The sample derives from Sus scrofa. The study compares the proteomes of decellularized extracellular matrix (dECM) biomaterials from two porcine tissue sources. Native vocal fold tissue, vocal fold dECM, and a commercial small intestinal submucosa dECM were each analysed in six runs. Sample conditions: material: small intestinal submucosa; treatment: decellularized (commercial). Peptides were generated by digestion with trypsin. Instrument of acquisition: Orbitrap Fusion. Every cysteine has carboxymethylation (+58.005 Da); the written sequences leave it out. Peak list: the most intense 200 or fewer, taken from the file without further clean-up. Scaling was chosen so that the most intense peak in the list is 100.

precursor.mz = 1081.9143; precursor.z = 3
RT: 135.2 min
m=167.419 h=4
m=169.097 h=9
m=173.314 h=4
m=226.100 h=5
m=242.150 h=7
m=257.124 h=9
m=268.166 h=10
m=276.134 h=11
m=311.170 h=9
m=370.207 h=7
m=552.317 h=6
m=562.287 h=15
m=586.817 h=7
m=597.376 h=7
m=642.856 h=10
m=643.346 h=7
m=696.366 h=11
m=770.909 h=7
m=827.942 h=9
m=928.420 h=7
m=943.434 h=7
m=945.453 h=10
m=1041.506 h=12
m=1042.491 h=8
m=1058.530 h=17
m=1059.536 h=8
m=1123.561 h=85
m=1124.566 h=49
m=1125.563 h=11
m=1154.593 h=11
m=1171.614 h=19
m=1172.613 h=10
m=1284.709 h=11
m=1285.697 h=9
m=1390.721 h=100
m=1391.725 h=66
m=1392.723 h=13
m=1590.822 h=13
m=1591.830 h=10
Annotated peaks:
m/z 1123.561: y11
m/z 562.287: y11^2
m/z 1390.721: y14 +PAV
m/z 1590.822: y16 +SL
m/z 276.134: b2 +FQ
m/z 945.453: b8
m/z 1058.530: b9 +L
m/z 1171.614: b10 +L
m/z 1284.709: b11 +L
m/z 928.420: b8-NH3
m/z 1041.506: b9-NH3
m/z 1154.593: b10-NH3
m/z 169.097: PA internal
m/z 242.150: LQ internal
m/z 257.124: QQ internal
m/z 268.166: PAV internal
m/z 370.207: LQQ internal
m/z 1059.536: b9+i
m/z 1124.566: y11+i
m/z 1125.563: y11+2i
m/z 1172.613: b10+i
m/z 1391.725: y14+i
m/z 1392.723: y14+2i
m/z 1591.830: y16+i
Leading candidate: FQVNNDNLLLLQQISLPAVPGEYSITATGK
Est. probability: 0.90
Mods: none
Precursor mass error: +0.7 ppm
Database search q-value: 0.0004
Residues the ladder does not order: F1-Q2, V3-L8, Q12-I14, S15-L16, P17-V19, P20-K30